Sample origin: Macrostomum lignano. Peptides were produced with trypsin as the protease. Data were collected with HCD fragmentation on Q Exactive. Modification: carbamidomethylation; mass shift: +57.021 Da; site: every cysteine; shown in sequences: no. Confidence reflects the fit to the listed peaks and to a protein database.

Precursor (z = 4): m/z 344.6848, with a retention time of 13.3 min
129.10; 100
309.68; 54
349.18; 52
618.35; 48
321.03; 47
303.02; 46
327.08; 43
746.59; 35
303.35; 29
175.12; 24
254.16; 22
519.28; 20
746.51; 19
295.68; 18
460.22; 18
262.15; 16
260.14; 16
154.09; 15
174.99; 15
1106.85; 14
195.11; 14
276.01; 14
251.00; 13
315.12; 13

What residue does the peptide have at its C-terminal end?
It is arginine (R).

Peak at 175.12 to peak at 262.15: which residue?
A residue mass of 87.03, that of serine (S), matches the observed gap of 87.03.

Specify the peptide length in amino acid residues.
Its length is 13 residues.

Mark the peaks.
mz,ion
175.12,y1 +R
262.15,y2 +S
349.18,y3 +S
254.16,b2 +RP
519.28,b5 +HGA
260.14,b5 2+
618.35,b6 +V
309.68,b6 2+
460.22,y4-NH3

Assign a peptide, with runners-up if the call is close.
RPHGAVPPSQSSR
Reliability: secure, 99%

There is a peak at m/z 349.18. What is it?
The identity of the m/z 349.18 peak is y3: the last 3 residues (SSR), charge 1+.

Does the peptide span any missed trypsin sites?
None were missed.

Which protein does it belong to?
PDZ domain-containing protein (A0A1I8GEY9), residues 85 to 97; it is shared, with other genes numbering 4.

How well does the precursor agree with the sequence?
theoretical_mz=344.6852; error=-1.1 ppm.